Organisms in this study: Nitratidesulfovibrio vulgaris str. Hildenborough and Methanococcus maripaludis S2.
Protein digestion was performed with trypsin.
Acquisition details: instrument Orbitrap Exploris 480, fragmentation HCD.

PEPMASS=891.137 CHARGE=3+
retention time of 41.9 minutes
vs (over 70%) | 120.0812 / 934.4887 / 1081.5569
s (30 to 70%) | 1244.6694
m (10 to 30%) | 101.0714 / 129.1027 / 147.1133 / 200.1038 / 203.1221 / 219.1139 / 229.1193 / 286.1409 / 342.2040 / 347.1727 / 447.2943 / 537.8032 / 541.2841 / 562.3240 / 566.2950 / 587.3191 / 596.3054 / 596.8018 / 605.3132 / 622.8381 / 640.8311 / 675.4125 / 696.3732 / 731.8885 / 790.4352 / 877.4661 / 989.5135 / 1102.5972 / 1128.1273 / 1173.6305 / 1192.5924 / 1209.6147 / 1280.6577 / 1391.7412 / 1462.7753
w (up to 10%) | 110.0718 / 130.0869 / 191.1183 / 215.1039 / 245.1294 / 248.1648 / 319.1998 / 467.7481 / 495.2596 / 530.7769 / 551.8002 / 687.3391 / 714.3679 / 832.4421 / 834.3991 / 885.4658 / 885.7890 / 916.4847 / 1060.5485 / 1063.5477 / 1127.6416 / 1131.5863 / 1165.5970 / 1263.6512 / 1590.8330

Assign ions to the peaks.
147.11 y1, 248.16 y2, 319.20 y3, 447.29 y4, 562.32 y5, 675.41 y6, 790.44 y7, 877.47 y8, 934.49 y9, 467.75 y9(2+), 1081.56 y10, 541.28 y10(2+), 1209.61 y11, 605.31 y11(2+), 1280.66 y12, 640.83 y12(2+), 714.37 y13(2+), 1165.60 y21(2+), 229.12 b2, 342.20 b3, 989.51 b8, 495.26 b8(2+), 1102.60 b9, 551.80 b9(2+), 1173.63 b10, 587.32 b10(2+), 1244.67 b11, 622.84 b11(2+), 1391.74 b12, 696.37 b12(2+), 1462.78 b13, 731.89 b13(2+), 1590.83 b14, 129.10 y1-H2O, 130.09 y1-NH3, 916.48 y9-H2O, 1063.55 y10-H2O, 1192.59 y11-NH3, 596.31 y11-H2O(2+), 596.80 y11-NH3(2+), 687.34 b6-NH3, 885.47 prec-NH3(3+), 191.12 int AF-CO, 200.10 int AQ, 219.11 int AF, 347.17 int FAQ, 101.07 Imm-Q, 120.08 Imm-F

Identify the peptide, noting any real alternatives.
{"LDLAQYRELAAFAQFGSDLDKATK": 0.99}

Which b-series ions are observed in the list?
b2, b3, b8, b9, b10, b11, b12, b13 and b14.

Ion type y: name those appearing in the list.
y1, y2, y3, y4, y5, y6, y7, y8, y9, y10, y11, y12, y13 and y21.

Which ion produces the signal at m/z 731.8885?
m/z 731.8885: b13(2+), the first 13 residues (LDLAQYRELAAFA), charge 2+.

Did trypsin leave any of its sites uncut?
2; cleavage was missed after R7 and K21.